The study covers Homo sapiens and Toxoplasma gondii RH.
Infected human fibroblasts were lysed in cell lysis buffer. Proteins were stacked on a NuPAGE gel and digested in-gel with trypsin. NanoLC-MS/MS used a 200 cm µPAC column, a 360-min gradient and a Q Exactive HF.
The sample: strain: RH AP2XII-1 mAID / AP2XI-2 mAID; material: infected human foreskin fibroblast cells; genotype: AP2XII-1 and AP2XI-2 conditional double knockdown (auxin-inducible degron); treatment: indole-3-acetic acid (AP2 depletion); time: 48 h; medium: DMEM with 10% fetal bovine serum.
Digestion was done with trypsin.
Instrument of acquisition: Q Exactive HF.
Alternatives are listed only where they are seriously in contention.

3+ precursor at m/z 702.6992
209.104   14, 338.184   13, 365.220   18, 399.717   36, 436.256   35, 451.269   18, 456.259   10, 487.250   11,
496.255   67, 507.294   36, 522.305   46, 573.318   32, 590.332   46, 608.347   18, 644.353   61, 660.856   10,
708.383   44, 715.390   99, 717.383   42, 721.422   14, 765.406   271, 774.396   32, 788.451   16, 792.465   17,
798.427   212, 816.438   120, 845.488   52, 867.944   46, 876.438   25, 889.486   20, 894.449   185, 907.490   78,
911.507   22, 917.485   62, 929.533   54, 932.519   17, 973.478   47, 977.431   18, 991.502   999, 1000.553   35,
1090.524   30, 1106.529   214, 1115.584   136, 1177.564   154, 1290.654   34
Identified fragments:
209.104	b2
338.184	y2
365.220	int. PGPL
399.717	b9-H2O^2
436.256	int. PGPLA
451.269	y3
456.259	b10-H2O^2
487.250	y8-H2O^2
496.255	y8^2
507.294	int. PGPLAA
522.305	y4
573.318	b6
644.353	b7
708.383	y5
715.390	b8
765.406	y6
798.427	b9-H2O
816.438	b9
876.438	y7-H2O
894.449	y7
911.507	b10-H2O
991.502	y8
1000.553	b11
1106.529	y9
1115.584	b12
1177.564	y10
1290.654	y11
Best hit: AHPGPLAATLADPEGWALYR
Reliability: secure, 99%
Alternative assignments: none in contention
PTMs: none
Molecular formula: C97H144N26O27
Precursor mass error: +3.0 ppm
Order not fixed by the main ion series: A1-H2, P3-L6, Y19-R20